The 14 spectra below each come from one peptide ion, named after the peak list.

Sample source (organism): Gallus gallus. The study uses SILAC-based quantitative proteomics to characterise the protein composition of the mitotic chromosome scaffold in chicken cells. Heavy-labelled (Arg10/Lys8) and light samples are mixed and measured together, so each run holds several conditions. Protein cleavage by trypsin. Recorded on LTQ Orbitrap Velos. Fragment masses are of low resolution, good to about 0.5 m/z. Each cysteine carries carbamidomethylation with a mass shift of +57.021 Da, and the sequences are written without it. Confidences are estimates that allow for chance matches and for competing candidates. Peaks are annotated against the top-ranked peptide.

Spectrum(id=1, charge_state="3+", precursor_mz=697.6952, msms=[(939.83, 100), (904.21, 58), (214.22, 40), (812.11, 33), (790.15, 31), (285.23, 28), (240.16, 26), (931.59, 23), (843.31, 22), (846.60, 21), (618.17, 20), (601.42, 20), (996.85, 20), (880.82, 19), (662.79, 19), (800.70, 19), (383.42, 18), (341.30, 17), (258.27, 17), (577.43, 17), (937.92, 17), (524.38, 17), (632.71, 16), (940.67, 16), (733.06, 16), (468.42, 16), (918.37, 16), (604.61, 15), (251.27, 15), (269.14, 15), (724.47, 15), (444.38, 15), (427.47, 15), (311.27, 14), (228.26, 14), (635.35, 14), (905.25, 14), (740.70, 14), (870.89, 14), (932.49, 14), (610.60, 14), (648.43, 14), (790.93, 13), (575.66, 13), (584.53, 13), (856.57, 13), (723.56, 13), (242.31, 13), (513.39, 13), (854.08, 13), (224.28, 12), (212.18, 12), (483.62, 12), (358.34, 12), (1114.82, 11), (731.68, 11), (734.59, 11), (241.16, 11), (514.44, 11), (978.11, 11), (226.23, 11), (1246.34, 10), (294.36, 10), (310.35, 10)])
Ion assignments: {"577.43": "y(5)", "931.59": "y(8)", "575.66": "y(10)²⁺", "733.06": "y(13)²⁺", "790.15": "y(14)²⁺", "846.60": "y(15)²⁺", "904.21": "y(16)²⁺", "939.83": "y(17)²⁺", "996.85": "y(18)²⁺", "214.22": "b(2)", "285.23": "b(3)", "513.39": "b(5)", "258.27": "y(2)-H2O", "932.49": "y(8) iso1"}
Candidate peptides:
1. VNADINISDFAPEKSTITR (0.99)
Calculated monoisotopic mass: 2090.0644 Da
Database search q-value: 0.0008

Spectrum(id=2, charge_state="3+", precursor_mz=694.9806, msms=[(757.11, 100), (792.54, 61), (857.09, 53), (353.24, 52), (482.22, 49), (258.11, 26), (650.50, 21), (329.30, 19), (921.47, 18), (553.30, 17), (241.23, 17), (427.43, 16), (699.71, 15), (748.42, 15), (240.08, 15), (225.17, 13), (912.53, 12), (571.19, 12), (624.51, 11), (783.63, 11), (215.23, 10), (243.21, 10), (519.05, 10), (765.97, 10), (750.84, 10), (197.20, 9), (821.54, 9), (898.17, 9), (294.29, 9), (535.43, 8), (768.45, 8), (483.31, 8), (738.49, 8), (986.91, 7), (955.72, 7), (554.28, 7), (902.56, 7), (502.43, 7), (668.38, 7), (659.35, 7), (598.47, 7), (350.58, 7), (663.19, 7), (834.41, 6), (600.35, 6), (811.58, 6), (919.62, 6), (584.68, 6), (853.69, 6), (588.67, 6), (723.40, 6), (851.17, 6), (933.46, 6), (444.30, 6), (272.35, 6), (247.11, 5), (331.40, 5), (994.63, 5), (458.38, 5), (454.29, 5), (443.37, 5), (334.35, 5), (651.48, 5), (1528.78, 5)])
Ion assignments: {"650.50": "y(5)", "454.29": "y(7)²⁺", "519.05": "y(8)²⁺", "600.35": "y(9)²⁺", "699.71": "y(11)²⁺", "757.11": "y(12)²⁺", "792.54": "y(13)²⁺", "857.09": "y(14)²⁺", "243.21": "b(2)", "571.19": "b(5)", "588.67": "b(10)²⁺", "502.43": "y(4)-NH3", "225.17": "b(2)-H2O", "353.24": "b(3)-H2O", "482.22": "b(4)-H2O", "553.30": "b(5)-H2O", "668.38": "b(6)-H2O", "215.23": "a(2)", "651.48": "y(5) iso1"}
Candidate peptides:
1. EIQEADPTYEEKMQTDR (0.99)
Calculated monoisotopic mass: 2081.9212 Da
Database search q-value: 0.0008

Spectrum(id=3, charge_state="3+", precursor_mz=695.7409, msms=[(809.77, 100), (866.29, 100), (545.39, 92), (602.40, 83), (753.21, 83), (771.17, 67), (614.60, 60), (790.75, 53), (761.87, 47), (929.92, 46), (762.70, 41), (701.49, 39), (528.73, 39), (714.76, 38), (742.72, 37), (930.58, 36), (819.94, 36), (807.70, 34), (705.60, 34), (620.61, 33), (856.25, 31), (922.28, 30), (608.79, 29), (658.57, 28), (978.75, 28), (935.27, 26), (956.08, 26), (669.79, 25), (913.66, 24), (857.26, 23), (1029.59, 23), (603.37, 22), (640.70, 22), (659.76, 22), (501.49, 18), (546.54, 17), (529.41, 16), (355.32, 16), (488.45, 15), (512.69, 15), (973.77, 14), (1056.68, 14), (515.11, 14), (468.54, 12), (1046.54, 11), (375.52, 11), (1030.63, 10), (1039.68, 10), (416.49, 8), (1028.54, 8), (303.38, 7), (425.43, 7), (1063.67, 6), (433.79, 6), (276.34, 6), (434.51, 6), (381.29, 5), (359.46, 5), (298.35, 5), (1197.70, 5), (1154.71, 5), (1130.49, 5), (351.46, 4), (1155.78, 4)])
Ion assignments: {"276.34": "y(2)", "488.45": "y(4)", "545.39": "y(5)", "658.57": "y(6)", "1056.68": "y(10)", "528.73": "y(10)²⁺", "753.21": "y(13)²⁺", "809.77": "y(14)²⁺", "866.29": "y(15)²⁺", "929.92": "y(16)²⁺", "620.61": "y(16)³⁺", "355.32": "b(3)", "468.54": "b(4)", "433.79": "b(7)²⁺", "1029.59": "b(8)", "1197.70": "b(10)", "714.76": "b(12)²⁺", "771.17": "b(13)²⁺", "856.25": "b(15)²⁺", "956.08": "b(17)²⁺", "705.60": "b(12)-H2O²⁺", "546.54": "y(5) iso1", "1030.63": "b(8) iso1"}
Candidate peptides:
1. LLQIIERYPAETLGLVTR (0.99)
Calculated monoisotopic mass: 2084.1994 Da
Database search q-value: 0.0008

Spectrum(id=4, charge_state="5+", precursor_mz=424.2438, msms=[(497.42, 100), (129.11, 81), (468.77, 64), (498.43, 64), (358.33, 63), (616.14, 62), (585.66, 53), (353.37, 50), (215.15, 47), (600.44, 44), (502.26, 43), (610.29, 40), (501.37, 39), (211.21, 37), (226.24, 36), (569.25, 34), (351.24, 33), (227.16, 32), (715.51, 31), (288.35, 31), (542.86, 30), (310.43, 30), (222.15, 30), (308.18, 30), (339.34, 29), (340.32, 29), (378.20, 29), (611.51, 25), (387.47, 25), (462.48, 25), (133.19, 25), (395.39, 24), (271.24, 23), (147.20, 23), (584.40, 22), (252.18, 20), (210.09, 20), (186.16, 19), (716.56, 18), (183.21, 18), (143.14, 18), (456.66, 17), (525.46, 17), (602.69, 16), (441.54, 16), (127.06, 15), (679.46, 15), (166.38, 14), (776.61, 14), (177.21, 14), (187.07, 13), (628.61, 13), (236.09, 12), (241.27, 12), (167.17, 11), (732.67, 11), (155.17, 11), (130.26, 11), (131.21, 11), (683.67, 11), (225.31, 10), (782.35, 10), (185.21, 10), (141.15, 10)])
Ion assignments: {"497.42": "y(4)", "468.77": "y(12)³⁺", "288.35": "b(2)", "501.37": "b(4)", "600.44": "b(5)", "715.51": "b(6)", "358.33": "b(6)²⁺", "585.66": "b(10)²⁺", "616.14": "b(16)³⁺", "271.24": "b(2)-NH3", "716.56": "b(6) iso1"}
Candidate peptides:
1. MRVNVDPEDLIPKLPKPR (0.90)
Calculated monoisotopic mass: 2116.1827 Da
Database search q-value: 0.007

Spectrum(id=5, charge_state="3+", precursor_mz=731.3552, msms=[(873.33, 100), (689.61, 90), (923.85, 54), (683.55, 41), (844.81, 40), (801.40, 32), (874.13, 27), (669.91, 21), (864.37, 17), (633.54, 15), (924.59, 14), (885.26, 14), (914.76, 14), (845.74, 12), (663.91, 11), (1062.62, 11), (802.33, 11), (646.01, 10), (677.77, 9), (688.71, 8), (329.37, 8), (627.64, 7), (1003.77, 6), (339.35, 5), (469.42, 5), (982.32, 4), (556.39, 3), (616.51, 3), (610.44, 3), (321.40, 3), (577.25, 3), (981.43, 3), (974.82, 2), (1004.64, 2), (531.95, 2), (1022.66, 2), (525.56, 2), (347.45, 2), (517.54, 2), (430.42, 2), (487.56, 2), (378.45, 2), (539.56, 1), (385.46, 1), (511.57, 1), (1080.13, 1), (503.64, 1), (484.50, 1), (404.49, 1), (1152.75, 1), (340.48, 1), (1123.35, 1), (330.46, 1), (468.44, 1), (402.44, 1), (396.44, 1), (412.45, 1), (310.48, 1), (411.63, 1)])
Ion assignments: {"525.56": "y(4)", "801.40": "y(6)", "633.54": "y(10)²⁺", "844.81": "y(14)²⁺", "873.33": "y(15)²⁺", "923.85": "y(16)²⁺", "914.76": "y(16)-H2O²⁺", "688.71": "y(18)³⁺ or y(5)", "864.37": "y(15)-H2O²⁺ or y(15)-NH3²⁺", "802.33": "y(6) iso1"}
Candidate peptides:
1. EGCTGSFTSIMGYLYHIKK (0.99)
Calculated monoisotopic mass: 2191.0442 Da
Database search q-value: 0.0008

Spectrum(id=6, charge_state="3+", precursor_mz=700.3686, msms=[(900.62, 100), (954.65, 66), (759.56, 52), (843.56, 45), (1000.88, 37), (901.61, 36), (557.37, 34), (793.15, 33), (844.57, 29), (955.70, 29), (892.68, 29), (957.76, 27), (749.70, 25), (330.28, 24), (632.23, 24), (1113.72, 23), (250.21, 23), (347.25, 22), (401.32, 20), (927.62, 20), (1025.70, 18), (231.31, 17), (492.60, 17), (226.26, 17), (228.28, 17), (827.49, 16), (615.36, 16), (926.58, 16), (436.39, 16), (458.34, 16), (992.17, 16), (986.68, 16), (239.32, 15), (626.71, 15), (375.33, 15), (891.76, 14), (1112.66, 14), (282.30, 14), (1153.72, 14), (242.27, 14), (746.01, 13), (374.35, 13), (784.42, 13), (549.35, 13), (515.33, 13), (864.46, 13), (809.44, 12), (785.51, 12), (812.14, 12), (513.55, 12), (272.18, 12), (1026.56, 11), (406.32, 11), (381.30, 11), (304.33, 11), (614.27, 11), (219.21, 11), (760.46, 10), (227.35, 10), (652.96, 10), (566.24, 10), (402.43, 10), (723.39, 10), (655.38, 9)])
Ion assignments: {"374.35": "y(3)", "436.39": "y(7)²⁺", "749.70": "y(12)²⁺", "793.15": "y(13)²⁺", "843.56": "y(14)²⁺", "900.62": "y(15)²⁺", "1000.88": "y(17)²⁺", "515.33": "b(5)", "272.18": "a(3)"}
Candidate peptides:
1. VSLNTSESHICLIRDVQK (0.90)
Calculated monoisotopic mass: 2098.0841 Da
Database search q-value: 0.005

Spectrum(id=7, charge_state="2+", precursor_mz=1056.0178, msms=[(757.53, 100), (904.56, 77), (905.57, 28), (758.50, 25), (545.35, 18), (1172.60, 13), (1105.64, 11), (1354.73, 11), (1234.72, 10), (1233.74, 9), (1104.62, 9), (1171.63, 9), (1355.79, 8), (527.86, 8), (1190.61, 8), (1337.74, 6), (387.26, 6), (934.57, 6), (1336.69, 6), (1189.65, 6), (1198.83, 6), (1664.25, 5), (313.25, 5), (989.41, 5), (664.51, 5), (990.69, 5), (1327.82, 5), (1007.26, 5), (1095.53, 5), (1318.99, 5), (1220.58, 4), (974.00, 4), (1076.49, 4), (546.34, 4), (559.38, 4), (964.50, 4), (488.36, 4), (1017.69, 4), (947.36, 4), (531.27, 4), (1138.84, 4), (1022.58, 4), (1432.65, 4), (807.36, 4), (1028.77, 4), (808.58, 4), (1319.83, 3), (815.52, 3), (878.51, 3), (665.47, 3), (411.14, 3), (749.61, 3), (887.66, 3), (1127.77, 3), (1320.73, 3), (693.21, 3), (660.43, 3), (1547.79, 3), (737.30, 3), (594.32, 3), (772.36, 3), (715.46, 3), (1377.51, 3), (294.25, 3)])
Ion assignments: {"387.26": "y(3)", "488.36": "y(4)", "545.35": "y(5)", "660.43": "y(6)", "757.53": "y(7)", "904.56": "y(8)", "1017.69": "y(9)", "1104.62": "y(10)", "1233.74": "y(11)", "1547.79": "y(14)", "878.51": "b(8)", "1354.73": "b(12)", "989.41": "b(9)-H2O", "1076.49": "b(10)-H2O", "1189.65": "b(11)-H2O", "1190.61": "b(11)-NH3", "1336.69": "b(12)-H2O", "1337.74": "b(12)-NH3", "758.50": "y(7) iso1", "905.57": "y(8) iso1", "1355.79": "b(12) iso1"}
Candidate peptides:
1. SLFTDGQEESIFPDGTIVR (0.99)
Calculated monoisotopic mass: 2110.0219 Da
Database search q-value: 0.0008

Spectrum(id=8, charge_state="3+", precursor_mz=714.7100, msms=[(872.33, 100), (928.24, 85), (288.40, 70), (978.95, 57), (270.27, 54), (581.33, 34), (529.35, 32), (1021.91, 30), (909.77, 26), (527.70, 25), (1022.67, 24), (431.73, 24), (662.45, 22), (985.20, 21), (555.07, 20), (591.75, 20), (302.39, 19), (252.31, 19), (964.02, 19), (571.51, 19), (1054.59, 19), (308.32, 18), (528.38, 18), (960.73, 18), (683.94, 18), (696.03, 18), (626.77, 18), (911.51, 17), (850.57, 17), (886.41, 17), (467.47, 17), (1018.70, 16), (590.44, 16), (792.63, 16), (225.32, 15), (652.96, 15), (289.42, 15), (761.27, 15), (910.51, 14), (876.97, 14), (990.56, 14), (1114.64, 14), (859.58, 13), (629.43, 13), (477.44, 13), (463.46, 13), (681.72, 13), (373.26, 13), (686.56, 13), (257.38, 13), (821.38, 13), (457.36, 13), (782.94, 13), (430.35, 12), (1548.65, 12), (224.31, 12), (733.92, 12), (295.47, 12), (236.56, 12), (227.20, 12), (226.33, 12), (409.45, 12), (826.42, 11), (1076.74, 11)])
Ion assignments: {"288.40": "y(2)", "1054.59": "y(8)", "581.33": "y(14)³⁺", "978.95": "y(16)²⁺", "652.96": "y(16)³⁺", "960.73": "b(9)", "571.51": "b(6)-H2O", "270.27": "b(3)-H2O or y(2)-H2O", "928.24": "y(15)²⁺ or b(16)²⁺"}
Candidate peptides:
1. VSTLSTELEKHRQESELR (0.90)
Calculated monoisotopic mass: 2141.1077 Da
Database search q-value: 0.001

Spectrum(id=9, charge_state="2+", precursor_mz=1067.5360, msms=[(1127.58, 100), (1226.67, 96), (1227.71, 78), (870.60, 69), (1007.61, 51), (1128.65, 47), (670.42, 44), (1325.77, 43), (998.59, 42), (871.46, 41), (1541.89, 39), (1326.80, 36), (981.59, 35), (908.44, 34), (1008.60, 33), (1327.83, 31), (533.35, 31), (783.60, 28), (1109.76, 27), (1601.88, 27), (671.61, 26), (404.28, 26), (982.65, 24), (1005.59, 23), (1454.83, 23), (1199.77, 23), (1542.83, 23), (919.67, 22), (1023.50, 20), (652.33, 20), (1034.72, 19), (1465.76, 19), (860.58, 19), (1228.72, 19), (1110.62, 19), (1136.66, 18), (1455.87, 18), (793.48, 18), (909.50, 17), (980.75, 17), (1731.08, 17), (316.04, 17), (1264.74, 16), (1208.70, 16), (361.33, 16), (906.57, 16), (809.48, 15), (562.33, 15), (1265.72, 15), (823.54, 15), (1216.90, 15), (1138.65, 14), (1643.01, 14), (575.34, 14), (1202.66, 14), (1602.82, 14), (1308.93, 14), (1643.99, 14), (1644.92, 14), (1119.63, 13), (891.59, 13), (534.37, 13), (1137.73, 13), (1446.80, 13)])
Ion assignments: {"404.28": "y(4)", "533.35": "y(5)", "670.42": "y(6)", "783.60": "y(7)", "870.60": "y(8)", "998.59": "y(9)", "1127.58": "y(10)", "1226.67": "y(11)", "1325.77": "y(12)", "1454.83": "y(13)", "1541.89": "y(14)", "1643.01": "y(15)", "809.48": "b(7)", "908.44": "b(8)", "1007.61": "b(9)", "1136.66": "b(10)", "1264.74": "b(11)", "1601.88": "b(14)", "981.59": "y(9)-NH3", "1208.70": "y(11)-H2O", "575.34": "b(5)-H2O", "891.59": "b(8)-NH3", "1119.63": "b(10)-NH3", "1446.80": "b(13)-H2O", "652.33": "a(6) or y(6)-H2O", "534.37": "y(5) iso1", "871.46": "y(8) iso1", "909.50": "b(8) iso1", "982.65": "y(9)-NH3 iso1", "1008.60": "b(9) iso1", "1128.65": "y(10) iso1", "1137.73": "b(10) iso1", "1227.71": "y(11) iso1", "1265.72": "b(11) iso1", "1326.80": "y(12) iso1", "1455.87": "y(13) iso1", "1542.83": "y(14) iso1", "1602.82": "b(14) iso1", "1643.99": "y(15) iso1"}
Candidate peptides:
1. SKEFTSEVVEQSIHESIGK (0.99)
Calculated monoisotopic mass: 2133.0590 Da
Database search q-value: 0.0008

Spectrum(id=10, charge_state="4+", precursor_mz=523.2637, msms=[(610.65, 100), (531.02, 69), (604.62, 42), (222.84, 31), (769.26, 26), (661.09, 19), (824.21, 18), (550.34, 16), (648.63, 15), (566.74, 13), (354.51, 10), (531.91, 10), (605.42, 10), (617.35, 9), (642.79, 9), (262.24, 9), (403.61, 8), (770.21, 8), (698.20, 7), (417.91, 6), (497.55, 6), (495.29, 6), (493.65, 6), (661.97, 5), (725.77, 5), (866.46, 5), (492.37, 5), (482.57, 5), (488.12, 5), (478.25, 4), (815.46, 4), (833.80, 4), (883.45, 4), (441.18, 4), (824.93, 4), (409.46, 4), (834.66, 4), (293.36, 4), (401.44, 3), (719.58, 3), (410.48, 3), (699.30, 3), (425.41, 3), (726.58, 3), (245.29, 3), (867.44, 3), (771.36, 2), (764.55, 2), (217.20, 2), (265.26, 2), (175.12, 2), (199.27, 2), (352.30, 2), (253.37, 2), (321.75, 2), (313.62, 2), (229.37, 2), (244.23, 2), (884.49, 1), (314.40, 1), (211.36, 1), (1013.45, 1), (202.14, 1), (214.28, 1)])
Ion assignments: {"175.12": "y(1)", "222.84": "y(3)²⁺", "417.91": "y(6)²⁺", "531.02": "y(8)²⁺", "354.51": "y(8)³⁺", "604.62": "y(9)²⁺", "403.61": "y(9)³⁺", "661.09": "y(10)²⁺", "769.26": "y(12)²⁺", "610.65": "y(14)³⁺", "648.63": "y(15)³⁺", "262.24": "b(2)", "883.45": "b(7)", "824.21": "b(13)²⁺", "550.34": "y(13)-H2O³⁺ or y(13)-NH3³⁺", "884.49": "b(7) iso1"}
Candidate peptides:
1. FNYESELFPEFKDIRR (0.99)
Calculated monoisotopic mass: 2089.0269 Da
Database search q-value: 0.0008

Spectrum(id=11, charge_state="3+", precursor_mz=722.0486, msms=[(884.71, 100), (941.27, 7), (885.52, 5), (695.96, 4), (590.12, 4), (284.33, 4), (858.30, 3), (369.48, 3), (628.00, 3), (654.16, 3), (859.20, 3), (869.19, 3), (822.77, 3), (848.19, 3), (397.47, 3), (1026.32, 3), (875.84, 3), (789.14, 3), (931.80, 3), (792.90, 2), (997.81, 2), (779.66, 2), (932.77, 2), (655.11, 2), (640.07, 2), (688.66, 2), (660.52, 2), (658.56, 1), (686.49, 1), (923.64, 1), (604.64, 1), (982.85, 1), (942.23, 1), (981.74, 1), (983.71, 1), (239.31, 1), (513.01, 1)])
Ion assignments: {"779.66": "y(13)²⁺", "884.71": "y(15)²⁺", "941.27": "y(16)²⁺", "997.81": "y(17)²⁺", "1026.32": "y(18)²⁺", "284.33": "b(3)", "397.47": "b(4)", "369.48": "a(4)"}
Candidate peptides:
1. LGLIPLTSDDIVDKMQYSR (0.90)
Calculated monoisotopic mass: 2163.1246 Da
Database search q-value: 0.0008

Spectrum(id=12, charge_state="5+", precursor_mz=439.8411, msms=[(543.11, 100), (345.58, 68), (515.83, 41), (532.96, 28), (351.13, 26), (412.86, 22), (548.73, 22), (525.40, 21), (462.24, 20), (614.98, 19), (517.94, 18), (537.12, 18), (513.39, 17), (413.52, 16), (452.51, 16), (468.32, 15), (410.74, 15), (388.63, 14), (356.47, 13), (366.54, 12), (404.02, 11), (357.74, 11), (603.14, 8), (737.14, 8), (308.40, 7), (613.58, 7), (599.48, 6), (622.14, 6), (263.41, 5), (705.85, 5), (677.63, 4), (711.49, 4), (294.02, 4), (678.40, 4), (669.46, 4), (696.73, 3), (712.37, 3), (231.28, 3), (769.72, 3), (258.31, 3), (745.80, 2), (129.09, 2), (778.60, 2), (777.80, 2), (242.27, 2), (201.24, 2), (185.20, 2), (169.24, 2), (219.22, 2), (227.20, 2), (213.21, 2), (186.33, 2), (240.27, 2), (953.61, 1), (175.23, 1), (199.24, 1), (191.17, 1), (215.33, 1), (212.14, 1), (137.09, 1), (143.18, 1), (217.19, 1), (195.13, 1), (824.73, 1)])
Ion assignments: {"525.40": "y(4)", "263.41": "y(4)²⁺", "711.49": "y(6)", "356.47": "y(6)²⁺", "412.86": "y(7)²⁺", "614.98": "y(10)²⁺", "129.09": "y(1)-H2O", "548.73": "b(10)-H2O²⁺"}
Candidate peptides:
1. KGQGLKHFAM(+15.99)QELSVHLQK (0.90)
Calculated monoisotopic mass: 2194.1681 Da
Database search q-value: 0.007

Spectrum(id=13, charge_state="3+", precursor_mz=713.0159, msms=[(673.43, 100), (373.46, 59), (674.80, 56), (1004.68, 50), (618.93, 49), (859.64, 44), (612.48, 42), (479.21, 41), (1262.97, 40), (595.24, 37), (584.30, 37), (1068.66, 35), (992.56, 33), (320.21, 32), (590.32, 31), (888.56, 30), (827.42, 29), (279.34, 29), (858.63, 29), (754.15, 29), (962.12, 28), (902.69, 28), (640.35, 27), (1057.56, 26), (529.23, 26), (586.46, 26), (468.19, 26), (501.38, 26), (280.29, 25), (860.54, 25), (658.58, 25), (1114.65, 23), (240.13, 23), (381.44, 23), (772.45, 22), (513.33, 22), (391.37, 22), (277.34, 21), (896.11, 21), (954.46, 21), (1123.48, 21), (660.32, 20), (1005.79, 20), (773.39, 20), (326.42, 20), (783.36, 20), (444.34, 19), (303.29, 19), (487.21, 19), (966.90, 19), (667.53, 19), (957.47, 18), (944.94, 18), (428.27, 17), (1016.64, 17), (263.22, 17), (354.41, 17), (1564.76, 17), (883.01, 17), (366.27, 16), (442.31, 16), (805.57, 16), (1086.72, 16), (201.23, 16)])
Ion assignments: {"373.46": "y(3)", "487.21": "y(4)", "586.46": "y(5)", "673.43": "y(6)", "772.45": "y(7)", "859.64": "y(8)", "618.93": "y(11)²⁺", "428.27": "b(4)", "1016.64": "b(9)", "883.01": "b(16)²⁺", "1564.76": "y(14)-NH3", "667.53": "b(6)-H2O", "860.54": "y(8) iso1"}
Candidate peptides:
1. KSVLKEDTDM(+15.99)DSVSVNPEK (0.99)
Calculated monoisotopic mass: 2136.0256 Da
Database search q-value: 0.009

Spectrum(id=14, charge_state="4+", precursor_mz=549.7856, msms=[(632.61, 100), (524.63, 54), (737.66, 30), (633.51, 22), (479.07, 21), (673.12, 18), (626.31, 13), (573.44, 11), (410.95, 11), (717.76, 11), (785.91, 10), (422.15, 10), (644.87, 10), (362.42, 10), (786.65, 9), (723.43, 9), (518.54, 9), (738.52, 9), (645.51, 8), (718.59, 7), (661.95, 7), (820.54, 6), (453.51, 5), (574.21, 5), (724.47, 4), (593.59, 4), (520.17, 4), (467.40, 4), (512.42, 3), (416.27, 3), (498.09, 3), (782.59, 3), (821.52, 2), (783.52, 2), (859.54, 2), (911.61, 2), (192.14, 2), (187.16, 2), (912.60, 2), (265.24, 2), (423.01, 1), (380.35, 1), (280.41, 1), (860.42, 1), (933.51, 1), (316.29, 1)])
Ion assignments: {"632.61": "y(10)²⁺", "422.15": "y(10)³⁺", "737.66": "y(12)²⁺", "785.91": "y(13)²⁺", "524.63": "y(13)³⁺", "573.44": "y(14)³⁺", "265.24": "b(2)", "479.07": "b(4)", "626.31": "b(5)", "723.43": "b(6)", "820.54": "b(7)", "410.95": "b(7)²⁺", "362.42": "b(6)²⁺ or b(3)-H2O", "518.54": "y(4) or y(13)-H2O³⁺", "724.47": "b(6) iso1", "821.52": "b(7) iso1"}
Candidate peptides:
1. YTDVFPPIPM(+15.99)KPIYSFHK (0.85)
Calculated monoisotopic mass: 2195.1125 Da
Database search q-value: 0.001